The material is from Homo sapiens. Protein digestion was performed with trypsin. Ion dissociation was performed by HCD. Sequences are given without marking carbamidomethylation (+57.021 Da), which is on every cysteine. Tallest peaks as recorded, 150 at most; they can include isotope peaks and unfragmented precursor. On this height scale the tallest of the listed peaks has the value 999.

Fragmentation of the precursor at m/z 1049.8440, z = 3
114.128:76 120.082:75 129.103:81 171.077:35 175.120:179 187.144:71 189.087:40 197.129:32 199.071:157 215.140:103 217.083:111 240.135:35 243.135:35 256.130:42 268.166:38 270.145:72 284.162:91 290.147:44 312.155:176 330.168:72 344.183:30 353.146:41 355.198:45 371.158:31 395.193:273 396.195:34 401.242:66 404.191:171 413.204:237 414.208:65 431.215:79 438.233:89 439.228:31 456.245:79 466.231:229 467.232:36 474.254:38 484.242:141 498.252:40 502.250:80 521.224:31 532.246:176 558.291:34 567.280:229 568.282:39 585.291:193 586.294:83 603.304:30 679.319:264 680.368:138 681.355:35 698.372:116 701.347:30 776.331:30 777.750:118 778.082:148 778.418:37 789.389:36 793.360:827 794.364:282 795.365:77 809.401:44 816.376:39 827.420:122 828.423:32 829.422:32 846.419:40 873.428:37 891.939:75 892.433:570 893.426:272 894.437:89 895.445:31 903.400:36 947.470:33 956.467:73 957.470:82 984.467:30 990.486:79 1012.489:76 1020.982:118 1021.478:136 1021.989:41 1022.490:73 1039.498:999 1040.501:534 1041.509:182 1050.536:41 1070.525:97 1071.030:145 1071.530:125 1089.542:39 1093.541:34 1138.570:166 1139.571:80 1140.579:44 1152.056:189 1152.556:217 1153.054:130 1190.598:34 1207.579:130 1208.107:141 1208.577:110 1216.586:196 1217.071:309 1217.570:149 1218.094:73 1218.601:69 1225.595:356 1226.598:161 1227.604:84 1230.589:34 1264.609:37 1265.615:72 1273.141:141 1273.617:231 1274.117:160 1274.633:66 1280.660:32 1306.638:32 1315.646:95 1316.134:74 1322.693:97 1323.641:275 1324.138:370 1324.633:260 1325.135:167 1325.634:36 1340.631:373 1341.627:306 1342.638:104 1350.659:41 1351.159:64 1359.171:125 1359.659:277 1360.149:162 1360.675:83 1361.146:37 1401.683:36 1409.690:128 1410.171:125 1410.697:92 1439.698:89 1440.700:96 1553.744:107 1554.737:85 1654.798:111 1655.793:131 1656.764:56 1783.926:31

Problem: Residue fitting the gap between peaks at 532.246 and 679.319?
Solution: They sit 147.073 apart, and that matches phenylalanine (F) (residue mass 147.068).

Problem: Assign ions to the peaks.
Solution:
- 175.12: y1
- 290.15: y2
- 404.19: y3
- 532.25: y4
- 679.32: y5
- 793.36: y6
- 892.43: y7
- 1039.50: y8
- 1138.57: y9
- 1225.60: y10
- 1340.63: y11
- 1439.70: y12
- 1553.74: y13
- 1654.80: y14
- 891.94: y15^2
- 956.47: y16^2
- 1020.98: y17^2
- 1070.53: y18^2
- 1152.06: y19^2
- 1216.59: y20^2
- 1323.64: y22^2
- 1359.17: y23^2
- 1409.69: y24^2
- 217.08: b2
- 330.17: b3
- 431.22: b4
- 502.25: b5
- 603.30: b6
- 776.33: y6-NH3
- 947.47: y16-H2O^2
- 1264.61: y21-NH3^2
- 1350.66: y23-NH3^2
- 199.07: b2-H2O
- 312.16: b3-H2O
- 413.20: b4-H2O
- 484.24: b5-H2O
- 585.29: b6-H2O
- 698.37: b7-H2O
- 827.42: b8-H2O
- 990.49: b9-H2O
- 1089.54: b10-H2O
- 789.39: b14-NH3^2
- 189.09: a2
- 474.25: a5
- 187.14: internal LT-CO
- 197.13: internal LT-H2O
- 215.14: internal LT
- 243.14: internal LE
- 344.18: internal TLE
- 521.22: internal EYVE
- 120.08: Imm-F
- 414.21: b4-H2O+i
- 586.29: b6-H2O+i
- 794.36: y6+i
- 795.37: y6+2i
- 828.42: b8-H2O+i
- 829.42: b8-H2O+2i
- 1021.48: y17^2+i
- 1021.99: y17^2+2i
- 1022.49: y17^2+3i
- 1040.50: y8+i
- 1041.51: y8+2i
- 1071.03: y18^2+i
- 1071.53: y18^2+2i
- 1139.57: y9+i
- 1140.58: y9+2i
- 1152.56: y19^2+i
- 1153.05: y19^2+2i
- 1226.60: y10+i
- 1227.60: y10+2i
- 1324.14: y22^2+i
- 1324.63: y22^2+2i
- 1325.14: y22^2+3i
- 1341.63: y11+i
- 1342.64: y11+2i
- 1351.16: y23-NH3^2+i
- 1440.70: y12+i
- 1554.74: y13+i
- 1655.79: y14+i

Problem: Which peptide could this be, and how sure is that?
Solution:
  ESLTATLEYVEEKTNVDSVFVNFQNDR	very strong, 99%

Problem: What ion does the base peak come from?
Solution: m/z: 1039.498 | Ion: y8 | Description: the last 8 residues (FVNFQNDR), charge 1+